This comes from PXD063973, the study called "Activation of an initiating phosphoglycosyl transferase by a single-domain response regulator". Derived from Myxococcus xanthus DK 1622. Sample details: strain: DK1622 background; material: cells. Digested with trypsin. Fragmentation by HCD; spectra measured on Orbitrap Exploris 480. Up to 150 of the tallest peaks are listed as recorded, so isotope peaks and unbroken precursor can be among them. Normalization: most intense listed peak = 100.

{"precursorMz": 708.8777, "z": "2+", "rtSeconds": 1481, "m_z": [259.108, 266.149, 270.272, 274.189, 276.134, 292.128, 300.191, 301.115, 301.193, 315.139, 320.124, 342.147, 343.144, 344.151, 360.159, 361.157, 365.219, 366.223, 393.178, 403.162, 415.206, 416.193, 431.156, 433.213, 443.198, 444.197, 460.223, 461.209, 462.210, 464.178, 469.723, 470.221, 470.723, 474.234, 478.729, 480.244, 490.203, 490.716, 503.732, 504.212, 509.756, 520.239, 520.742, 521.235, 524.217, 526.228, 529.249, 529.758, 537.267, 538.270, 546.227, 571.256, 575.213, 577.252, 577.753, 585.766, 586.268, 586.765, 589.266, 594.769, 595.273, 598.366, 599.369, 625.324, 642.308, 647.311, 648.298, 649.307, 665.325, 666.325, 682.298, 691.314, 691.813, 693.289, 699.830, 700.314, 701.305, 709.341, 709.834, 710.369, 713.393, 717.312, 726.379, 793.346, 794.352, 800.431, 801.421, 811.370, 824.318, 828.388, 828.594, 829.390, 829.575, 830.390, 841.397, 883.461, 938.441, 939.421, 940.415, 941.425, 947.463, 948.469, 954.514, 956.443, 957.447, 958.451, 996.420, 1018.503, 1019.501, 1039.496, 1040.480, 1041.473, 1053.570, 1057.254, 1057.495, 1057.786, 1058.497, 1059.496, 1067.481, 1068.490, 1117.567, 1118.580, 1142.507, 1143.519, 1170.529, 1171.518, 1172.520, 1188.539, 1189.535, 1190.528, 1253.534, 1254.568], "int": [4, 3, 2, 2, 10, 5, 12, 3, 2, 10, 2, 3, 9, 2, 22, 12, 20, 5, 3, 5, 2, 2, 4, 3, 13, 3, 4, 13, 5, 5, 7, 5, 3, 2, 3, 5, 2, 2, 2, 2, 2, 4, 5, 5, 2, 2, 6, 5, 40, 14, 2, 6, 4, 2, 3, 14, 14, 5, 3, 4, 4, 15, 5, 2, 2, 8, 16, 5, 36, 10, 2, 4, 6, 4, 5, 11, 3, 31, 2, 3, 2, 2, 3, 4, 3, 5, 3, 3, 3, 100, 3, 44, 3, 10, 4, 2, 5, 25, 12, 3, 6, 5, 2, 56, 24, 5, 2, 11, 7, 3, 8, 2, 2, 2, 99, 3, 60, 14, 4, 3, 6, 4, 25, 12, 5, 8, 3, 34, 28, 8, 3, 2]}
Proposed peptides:
#1 SLVVAM[Oxidation]SDPLNVR (prob. 90%)
Monoisotopic mass: 1415.7443 Da | Mass error: -2.4 ppm | Share of listed intensity explained: 8% | Backbone bonds with an ion: 7 of 12 | Protein match: General secretion pathway protein E, N-terminal domain protein (MXAN_4667, Q1D3E0) | Protein's organism: Myxococcus xanthus | Order not shown by the fragments: S1-V3, P9-N11, V12-R13
Fragment matches: 274.189 = y2; 300.191 = b3; 301.193 = b3 iso1; 474.234 = y8^2+; 509.756 = y9^2+; 598.366 = y5; 599.369 = y5 iso1; 713.393 = y6; 800.431 = y7; 883.461 = y8-CH4SO; 947.463 = y8; 948.469 = y8 iso1; 1018.503 = y9; 1019.501 = y9 iso1; 1053.570 = y10-CH4SO; 1117.567 = y10; 1118.580 = y10 iso1
Further peaks fit a co-eluting peptide: DLMTQYQGDFAK/2 at m/z 708.83, with 360.159 = b3; 365.219 = y3; 461.209 = b4; 480.244 = y4; 537.267 = y5; 589.266 = b5; 665.325 = y6; 828.388 = y7; 956.443 = y8; 1057.495 = y9; 1188.539 = y10